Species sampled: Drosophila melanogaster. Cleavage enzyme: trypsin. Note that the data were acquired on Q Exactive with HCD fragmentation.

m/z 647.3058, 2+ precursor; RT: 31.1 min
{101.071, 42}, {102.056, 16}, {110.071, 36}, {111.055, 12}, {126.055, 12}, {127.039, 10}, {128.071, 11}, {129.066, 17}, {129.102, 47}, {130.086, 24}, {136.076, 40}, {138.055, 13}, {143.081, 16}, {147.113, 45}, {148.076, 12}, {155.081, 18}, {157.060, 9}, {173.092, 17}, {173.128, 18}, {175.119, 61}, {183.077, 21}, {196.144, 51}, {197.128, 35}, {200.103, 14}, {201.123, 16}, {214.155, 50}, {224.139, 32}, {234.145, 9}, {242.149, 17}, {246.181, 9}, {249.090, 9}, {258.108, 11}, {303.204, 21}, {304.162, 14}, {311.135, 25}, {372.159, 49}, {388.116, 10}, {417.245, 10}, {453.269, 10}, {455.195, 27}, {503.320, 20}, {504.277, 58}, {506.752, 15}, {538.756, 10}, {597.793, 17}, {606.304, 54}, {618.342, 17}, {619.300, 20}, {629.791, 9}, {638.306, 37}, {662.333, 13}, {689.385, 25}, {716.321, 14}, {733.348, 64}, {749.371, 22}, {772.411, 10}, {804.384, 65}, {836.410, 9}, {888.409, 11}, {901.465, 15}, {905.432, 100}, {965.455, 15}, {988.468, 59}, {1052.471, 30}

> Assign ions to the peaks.
- y1, 175.119
- y2, 304.162
- y3, 417.245
- y4, 504.277
- y5, 619.300
- y6, 733.348
- y7, 804.384
- y8, 905.432
- y9, 1052.471
- b2, 242.149
- y6-17, 716.321
- y8-17, 888.409
- y9-64, 988.468
- b2-18, 224.139
- b3-17, 372.159
- a1, 101.071
- a2, 214.155
- precursor-18(2+), 638.306
- int. TA-18, 155.081
- int. TA, 173.092
- int. SL-28, 173.128
- int. SL, 201.123
- int. M[+15.9949]T, 249.090
- imm E, 102.056

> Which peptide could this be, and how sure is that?
QLM[+15.9949]TANDSLER [high, 90%]

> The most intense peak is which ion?
Peak at m/z 905.432, assigned y8: the last 8 residues (TANDSLER), charge 1+.